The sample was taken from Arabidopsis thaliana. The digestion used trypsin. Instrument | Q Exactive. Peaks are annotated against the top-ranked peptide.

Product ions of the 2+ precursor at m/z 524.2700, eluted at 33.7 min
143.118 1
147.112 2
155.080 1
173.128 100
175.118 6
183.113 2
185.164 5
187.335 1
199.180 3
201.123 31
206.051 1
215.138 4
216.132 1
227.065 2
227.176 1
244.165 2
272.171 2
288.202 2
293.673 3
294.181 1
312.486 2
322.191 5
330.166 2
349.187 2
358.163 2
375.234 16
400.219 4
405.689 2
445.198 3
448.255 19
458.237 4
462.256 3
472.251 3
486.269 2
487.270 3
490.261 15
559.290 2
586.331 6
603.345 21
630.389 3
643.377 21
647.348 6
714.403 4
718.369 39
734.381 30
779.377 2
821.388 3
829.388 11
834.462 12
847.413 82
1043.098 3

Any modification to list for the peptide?
No modifications to list.

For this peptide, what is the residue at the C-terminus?
R, arginine.

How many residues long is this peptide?
9 residues.

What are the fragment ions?
| m/z | ion |
|---|---|
| 175.118 | y1 +R |
| 288.202 | y2 +L |
| 375.234 | y3 +S |
| 490.261 | y4 +D |
| 603.345 | y5 +L |
| 718.369 | y6 +D |
| 847.413 | y7 +E |
| 201.123 | b2 +SL |
| 330.166 | b3 +E |
| 472.251 | y4-H2O |
| 183.113 | b2-H2O |
| 173.128 | a2 |

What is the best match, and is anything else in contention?
  SLEDLDSLR [99%]

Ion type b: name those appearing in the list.
b2 and b3.